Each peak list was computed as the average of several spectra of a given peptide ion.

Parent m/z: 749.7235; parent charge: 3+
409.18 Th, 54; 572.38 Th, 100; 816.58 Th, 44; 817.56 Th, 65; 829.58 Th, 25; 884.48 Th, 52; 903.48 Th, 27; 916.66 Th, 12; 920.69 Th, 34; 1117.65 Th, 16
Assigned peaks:
572.38	y4
409.18	y3
884.48	y8-H2O
816.58	b5
829.58	b15-H2O 2+
1117.65	y10
Candidates:
  [+304.2054]-LTTPVVSGASQGSGEYFSR: toss-up

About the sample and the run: Species of origin: Arabidopsis thaliana. Dissociation method: CID. Expect fragment mass errors of up to 0.5 m/z.